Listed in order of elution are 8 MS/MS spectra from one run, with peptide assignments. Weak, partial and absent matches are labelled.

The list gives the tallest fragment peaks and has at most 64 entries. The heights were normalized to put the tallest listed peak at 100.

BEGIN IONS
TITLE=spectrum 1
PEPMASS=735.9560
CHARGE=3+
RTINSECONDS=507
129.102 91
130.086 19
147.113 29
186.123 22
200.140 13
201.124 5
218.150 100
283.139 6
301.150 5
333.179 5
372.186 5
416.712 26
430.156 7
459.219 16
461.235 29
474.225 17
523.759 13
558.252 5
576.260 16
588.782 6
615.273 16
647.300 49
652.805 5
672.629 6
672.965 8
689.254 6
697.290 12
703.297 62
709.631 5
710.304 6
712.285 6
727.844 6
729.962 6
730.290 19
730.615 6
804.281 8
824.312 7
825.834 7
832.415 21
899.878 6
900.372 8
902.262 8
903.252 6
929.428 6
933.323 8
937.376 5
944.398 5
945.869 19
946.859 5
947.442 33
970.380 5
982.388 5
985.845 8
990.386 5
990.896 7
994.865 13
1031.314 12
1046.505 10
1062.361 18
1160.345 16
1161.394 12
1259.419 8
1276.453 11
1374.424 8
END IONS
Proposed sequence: KGTGDC[+58.0055]S[+79.9663]DEEVDGKADGADAK
ID confidence: 0.90
Also possible: none found
Fragment annotation: y1 = 147.11, y2 = 218.15, y3 = 333.18, y5 = 461.24, y6 = 576.26, y7 = 647.30, y9 = 832.42, y9^2 = 416.71, y10 = 947.44, y10^2 = 474.23, y11 = 1046.51, y11^2 = 523.76, y13^2 = 652.81, b2 = 186.12, b5 = 459.22, b8 = 902.26, b9 = 1031.31, b10 = 1160.35, b11 = 1259.42, b19^2 = 994.87, y1-18 = 129.10, y1-17 = 130.09, y2-18 = 200.14, y2-17 = 201.12, y6-18 = 558.25, y10-18 = 929.43, y20-98^2 = 990.39, b7-98 = 689.25, b8-98 = 804.28, b9-98 = 933.32, b10-98 = 1062.36, b12-98 = 1276.45, b19-98^2 = 945.87, b19-18^2 = 985.85, precursor-98^3 = 703.30, int(DGK) = 301.15, int(DGKA) = 372.19, y20-98^2 iso1 = 990.90

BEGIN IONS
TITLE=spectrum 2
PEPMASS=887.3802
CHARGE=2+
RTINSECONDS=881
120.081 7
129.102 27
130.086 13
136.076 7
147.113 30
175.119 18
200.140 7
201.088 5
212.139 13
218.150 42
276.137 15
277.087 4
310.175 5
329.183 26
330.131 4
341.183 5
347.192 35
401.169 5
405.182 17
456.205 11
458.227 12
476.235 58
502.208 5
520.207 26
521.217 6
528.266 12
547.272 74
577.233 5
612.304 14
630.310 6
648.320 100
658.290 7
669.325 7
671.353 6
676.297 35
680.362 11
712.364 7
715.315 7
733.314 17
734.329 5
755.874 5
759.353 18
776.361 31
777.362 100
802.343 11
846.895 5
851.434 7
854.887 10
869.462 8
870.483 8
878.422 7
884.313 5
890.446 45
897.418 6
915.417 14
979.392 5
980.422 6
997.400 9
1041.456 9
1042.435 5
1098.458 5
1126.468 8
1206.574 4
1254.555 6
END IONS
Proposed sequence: KM[+15.9949]EDGVGC[+47.9847]LETAEEAK
ID confidence: 0.40
Also possible: none of these (confidence 0.60)
Fragment annotation: y1 = 147.11, y2 = 218.15, y3 = 347.19, y4 = 476.24, y5 = 547.27, y6 = 648.32, y7 = 777.36, y8 = 890.45, y10 = 1098.46, y12 = 1254.56, b2 = 276.14, b3 = 405.18, b4 = 520.21, b5 = 577.23, b6 = 676.30, b7 = 733.31, b8 = 884.31, b9 = 997.40, y1-18 = 129.10, y1-17 = 130.09, y2-18 = 200.14, y3-18 = 329.18, y4-18 = 458.23, y6-18 = 630.31, y7-18 = 759.35, b2-64 = 212.14, b3-64 = 341.18, b6-18 = 658.29, b9-18 = 979.39, int(AE) = 201.09, int(M[+15.9949]E) = 277.09, int(AEE) = 330.13, int(EDGV) = 401.17

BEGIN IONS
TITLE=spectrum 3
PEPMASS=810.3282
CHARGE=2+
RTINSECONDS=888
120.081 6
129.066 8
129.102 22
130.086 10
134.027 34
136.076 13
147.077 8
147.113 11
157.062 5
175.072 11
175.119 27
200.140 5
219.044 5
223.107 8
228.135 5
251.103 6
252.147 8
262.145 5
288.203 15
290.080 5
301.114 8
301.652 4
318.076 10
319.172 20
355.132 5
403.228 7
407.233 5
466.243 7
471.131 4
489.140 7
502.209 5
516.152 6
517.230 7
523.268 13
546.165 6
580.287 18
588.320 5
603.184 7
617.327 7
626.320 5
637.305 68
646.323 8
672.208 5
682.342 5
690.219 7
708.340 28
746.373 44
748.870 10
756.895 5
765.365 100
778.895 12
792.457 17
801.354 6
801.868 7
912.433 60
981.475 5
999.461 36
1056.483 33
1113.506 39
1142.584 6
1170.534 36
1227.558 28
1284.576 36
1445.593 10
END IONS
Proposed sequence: SSC[+58.0055]GGGGGSFGAGGGFGSR
ID confidence: 0.90
Also possible: none found
Fragment annotation: y1 = 175.12, y3 = 319.17, y4 = 466.24, y5 = 523.27, y6 = 580.29, y7 = 637.31, y8 = 708.34, y9 = 765.37, y10 = 912.43, y11 = 999.46, y12 = 1056.48, y13 = 1113.51, y14 = 1170.53, y15 = 1227.56, y16 = 1284.58, y17 = 1445.59, b2 = 175.07, b2-18 = 157.06, b3-18 = 318.08, b6-18 = 489.14, b7-18 = 546.17, b8-18 = 603.18, b9-18 = 690.22, a2 = 147.08, int(GA) = 129.07, int(C[+58.0055]G) = 219.04, imm. F = 120.08

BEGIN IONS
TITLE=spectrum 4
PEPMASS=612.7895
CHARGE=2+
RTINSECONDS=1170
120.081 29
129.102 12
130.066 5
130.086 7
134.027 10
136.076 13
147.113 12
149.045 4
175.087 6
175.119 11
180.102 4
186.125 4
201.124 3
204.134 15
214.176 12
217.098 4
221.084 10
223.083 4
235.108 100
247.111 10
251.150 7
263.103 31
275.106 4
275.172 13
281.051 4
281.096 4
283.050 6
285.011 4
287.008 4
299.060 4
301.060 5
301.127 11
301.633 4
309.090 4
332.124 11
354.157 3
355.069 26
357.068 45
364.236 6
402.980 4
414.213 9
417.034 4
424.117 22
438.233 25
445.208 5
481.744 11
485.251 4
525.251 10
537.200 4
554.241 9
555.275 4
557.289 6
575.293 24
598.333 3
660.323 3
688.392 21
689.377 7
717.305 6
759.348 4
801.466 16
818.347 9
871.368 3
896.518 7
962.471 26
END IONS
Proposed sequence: DFC[+58.0055]IIHYAGK
ID confidence: 0.90
Also possible: none found
Fragment annotation: y1 = 147.11, y2 = 204.13, y3 = 275.17, y4 = 438.23, y5 = 575.29, y7 = 801.47, y8 = 962.47, y8^2 = 481.74, y9^2 = 555.28, b2 = 263.10, b3 = 424.12, b4 = 537.20, y1-18 = 129.10, y1-17 = 130.09, y2-18 = 186.13, a2 = 235.11, int(C[+58.0055]I-28) = 247.11, int(IH) = 251.15, int(C[+58.0055]I) = 275.11, int(FC[+58.0055]-28) = 281.10, int(HY) = 301.13, int(FC[+58.0055]) = 309.09, int(IIH) = 364.24, int(IHY) = 414.21, int(IHYA) = 485.25, int(C[+58.0055]IIH) = 525.25, imm. F = 120.08, imm. Y = 136.08

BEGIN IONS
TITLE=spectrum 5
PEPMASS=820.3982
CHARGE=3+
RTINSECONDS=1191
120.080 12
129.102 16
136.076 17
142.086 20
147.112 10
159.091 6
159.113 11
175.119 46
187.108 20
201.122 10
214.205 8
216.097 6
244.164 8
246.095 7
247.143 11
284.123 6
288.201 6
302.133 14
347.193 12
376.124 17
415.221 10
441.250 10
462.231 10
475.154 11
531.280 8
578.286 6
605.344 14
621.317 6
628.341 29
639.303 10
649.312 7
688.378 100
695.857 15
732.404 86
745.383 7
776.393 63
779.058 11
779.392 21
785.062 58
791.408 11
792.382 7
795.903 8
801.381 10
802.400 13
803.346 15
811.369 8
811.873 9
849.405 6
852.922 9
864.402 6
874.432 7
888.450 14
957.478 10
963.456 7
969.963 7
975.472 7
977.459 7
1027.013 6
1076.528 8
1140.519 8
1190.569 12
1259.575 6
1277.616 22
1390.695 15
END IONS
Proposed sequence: K(cm)DLYANTVLSGGTTMYPDIADR
ID confidence: 0.40
Also possible: none of these (confidence 0.60)
Fragment annotation: y1 = 175.12, y7 = 849.41, b2 = 302.13, b3 = 415.22, b4 = 578.29, b5 = 649.31, b7 = 864.40, b8 = 963.46, b12 = 1277.62, b2-18 = 284.12, b20-18^2 = 1076.53, a1 = 159.11, a5 = 621.32, imm. Y = 136.08

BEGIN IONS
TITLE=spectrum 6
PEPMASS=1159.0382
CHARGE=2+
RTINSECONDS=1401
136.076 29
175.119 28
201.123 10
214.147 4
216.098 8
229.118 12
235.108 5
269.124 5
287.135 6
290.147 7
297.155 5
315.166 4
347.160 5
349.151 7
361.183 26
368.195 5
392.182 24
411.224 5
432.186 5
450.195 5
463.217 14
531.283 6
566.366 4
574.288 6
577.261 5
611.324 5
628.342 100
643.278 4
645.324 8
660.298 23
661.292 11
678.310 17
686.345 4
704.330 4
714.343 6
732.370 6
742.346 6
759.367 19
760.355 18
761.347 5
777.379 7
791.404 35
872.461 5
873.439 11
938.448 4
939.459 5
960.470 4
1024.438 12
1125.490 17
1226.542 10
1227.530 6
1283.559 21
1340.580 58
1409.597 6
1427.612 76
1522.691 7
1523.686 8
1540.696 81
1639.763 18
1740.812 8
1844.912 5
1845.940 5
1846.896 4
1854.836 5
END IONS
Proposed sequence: unidentified

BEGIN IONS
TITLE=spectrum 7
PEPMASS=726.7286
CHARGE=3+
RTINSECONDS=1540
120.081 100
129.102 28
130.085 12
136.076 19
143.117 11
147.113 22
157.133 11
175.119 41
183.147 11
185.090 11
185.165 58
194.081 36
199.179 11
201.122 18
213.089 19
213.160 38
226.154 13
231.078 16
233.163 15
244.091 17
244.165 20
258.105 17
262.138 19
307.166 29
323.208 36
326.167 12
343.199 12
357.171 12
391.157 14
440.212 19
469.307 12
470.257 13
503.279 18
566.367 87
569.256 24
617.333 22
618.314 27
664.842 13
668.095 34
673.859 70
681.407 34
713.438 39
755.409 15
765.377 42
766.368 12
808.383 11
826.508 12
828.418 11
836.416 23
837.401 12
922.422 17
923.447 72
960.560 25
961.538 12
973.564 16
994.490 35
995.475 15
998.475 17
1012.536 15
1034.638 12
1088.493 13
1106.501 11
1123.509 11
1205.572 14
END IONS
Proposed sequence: C[+58.0055]PPPELLGGPSVFIFPPKPK
ID confidence: 0.90
Also possible: none found
Fragment annotation: y1 = 147.11, y2 = 244.17, y4 = 469.31, y5 = 566.37, y6 = 713.44, y7 = 826.51, y8 = 973.56, y18^2 = 960.56, b7 = 808.38, b9 = 922.42, b11 = 1106.50, b12 = 1205.57, y1-18 = 129.10, y1-17 = 130.09, y2-18 = 226.15, b11-18 = 1088.49, a2 = 231.08, imm. F = 120.08

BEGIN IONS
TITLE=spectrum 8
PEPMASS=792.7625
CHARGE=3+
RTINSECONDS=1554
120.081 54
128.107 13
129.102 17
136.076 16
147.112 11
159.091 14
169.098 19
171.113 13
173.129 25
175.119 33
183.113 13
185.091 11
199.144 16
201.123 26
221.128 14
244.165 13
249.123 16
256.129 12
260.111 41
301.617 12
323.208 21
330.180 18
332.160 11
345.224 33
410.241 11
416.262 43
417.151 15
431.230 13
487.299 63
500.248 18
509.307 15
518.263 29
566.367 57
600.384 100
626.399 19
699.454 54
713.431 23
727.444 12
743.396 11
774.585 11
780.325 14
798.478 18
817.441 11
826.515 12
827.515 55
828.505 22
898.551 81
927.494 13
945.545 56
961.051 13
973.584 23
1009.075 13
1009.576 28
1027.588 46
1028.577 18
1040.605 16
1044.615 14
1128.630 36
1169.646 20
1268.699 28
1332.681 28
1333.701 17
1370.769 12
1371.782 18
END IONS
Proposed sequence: PTC[+58.0055]PPPELLGGPSVFIFPPKPK
ID confidence: 0.90
Also possible: none found
Fragment annotation: y1 = 147.11, y2 = 244.17, y5 = 566.37, y6 = 713.43, y7 = 826.52, y8 = 973.58, y8^2 = 487.30, y13 = 1370.77, y19^2 = 1009.08, b7 = 780.33, y1-18 = 129.10, a2 = 171.11, imm. F = 120.08, y19^2 iso1 = 1009.58, y13 iso1 = 1371.78

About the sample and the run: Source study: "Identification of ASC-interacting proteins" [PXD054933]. The sample was obtained from Mus musculus. Sample details: material: bone marrow-derived macrophages; genotype: Asc knockout; treatment: LPS plus ATP; dose: LPS 500 ng/mL, ATP 5 mM; extract: anti-ASC immunoprecipitation. Proteolysis was carried out with trypsin. Precursors were fragmented using HCD; instrument: Q Exactive HF.